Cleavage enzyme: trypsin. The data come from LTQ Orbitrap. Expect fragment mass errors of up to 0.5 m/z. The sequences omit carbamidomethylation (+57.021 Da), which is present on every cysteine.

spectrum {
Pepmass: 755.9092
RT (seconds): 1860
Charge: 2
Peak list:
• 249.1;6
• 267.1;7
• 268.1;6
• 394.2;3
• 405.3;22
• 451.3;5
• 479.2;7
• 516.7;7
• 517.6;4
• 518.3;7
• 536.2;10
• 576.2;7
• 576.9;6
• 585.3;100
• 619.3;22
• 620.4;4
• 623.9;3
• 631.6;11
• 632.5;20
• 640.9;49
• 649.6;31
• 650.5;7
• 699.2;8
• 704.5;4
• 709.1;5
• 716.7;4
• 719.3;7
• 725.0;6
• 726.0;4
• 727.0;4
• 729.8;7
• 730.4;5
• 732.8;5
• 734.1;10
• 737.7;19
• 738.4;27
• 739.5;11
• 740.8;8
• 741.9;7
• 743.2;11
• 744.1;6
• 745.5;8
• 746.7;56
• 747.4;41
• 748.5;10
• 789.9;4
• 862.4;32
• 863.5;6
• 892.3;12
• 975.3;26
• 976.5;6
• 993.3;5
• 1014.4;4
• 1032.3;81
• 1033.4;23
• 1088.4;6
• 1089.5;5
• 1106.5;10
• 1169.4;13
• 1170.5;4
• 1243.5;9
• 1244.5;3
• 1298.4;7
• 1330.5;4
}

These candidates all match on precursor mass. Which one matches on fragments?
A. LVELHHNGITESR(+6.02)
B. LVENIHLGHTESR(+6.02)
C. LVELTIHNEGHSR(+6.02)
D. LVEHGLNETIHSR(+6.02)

D, namely LVEHGLNETIHSR(+6.02).

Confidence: 0.99
Matched peaks:
405.3  y3
619.3  y5
862.4  y7
1032.3  y9
516.7  y9^2
1169.4  y10
585.3  y10^2
1298.4  y11
699.2  y12^2
479.2  b4
536.2  b5
892.3  b8
993.3  b9
1106.5  b10
1243.5  b11
1330.5  b12
730.4  y6-18
1014.4  y9-18
640.9  y11-18^2
745.5  b7-18
1088.4  b10-18
451.3  a4
649.6  y11^2 or b6
975.3  y8 or b9-18
746.7  prec-18^2
620.4  y5 M+1
863.5  y7 M+1
1033.4  y9 M+1
1170.5  y10 M+1
1244.5  b11 M+1